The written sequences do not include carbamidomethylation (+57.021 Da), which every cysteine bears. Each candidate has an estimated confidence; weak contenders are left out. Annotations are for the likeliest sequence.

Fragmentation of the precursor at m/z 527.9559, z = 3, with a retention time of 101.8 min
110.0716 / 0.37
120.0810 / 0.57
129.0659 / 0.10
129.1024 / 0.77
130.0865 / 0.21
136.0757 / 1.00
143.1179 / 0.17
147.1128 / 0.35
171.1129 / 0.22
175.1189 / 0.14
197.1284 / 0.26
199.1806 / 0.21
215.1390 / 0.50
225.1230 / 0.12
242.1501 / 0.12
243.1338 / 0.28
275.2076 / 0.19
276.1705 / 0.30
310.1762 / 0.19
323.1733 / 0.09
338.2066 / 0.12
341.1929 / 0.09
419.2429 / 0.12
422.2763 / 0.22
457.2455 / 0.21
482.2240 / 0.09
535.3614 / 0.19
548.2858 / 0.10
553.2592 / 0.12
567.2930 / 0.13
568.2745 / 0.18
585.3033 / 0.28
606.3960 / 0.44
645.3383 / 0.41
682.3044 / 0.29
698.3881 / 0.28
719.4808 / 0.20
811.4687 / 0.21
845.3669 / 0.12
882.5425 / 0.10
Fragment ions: 147.1128 -> y1, 275.2076 -> y2, 422.2763 -> y3, 535.3614 -> y4, 606.3960 -> y5, 719.4808 -> y6, 882.5425 -> y7, 129.1024 -> y1-H2O, 130.0865 -> y1-NH3, 482.2240 -> b4-H2O, 553.2592 -> b5-H2O, 682.3044 -> b6-H2O, 845.3669 -> b7-H2O, 276.1705 -> internal FK, 120.0810 -> immonium F, 136.0757 -> immonium Y
ID: QELEAEYLAIFKK
How sure: 0.90
Lower-ranked matches: QLEEAEYLAIFKK (prob. 0.05)
These differ by one swap of neighbours.
Mods: none | Molecular formula: C74H116N16O22 | Calculated monoisotopic mass: 1580.8450 Da | Precursor mass error: +0.5 ppm | Matched intensity: 51% | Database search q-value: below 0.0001
Probable co-eluting peptide: ELLIQFYK, charge 2, m/z 527.30; its peaks: 243.1338 -> b2, 310.1762 -> y2, 457.2455 -> y3, 585.3033 -> y4, 698.3881 -> y5, 811.4687 -> y6

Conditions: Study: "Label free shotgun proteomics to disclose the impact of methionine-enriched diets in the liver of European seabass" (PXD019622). This sample is of Dicentrarchus labrax origin. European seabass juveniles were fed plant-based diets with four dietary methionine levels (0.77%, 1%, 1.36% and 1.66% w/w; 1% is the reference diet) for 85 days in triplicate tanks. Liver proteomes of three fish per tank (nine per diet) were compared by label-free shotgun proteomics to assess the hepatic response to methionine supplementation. Sample details: material: liver; time: 85 days of feeding. enzyme=trypsin. Data acquired on Q Exactive.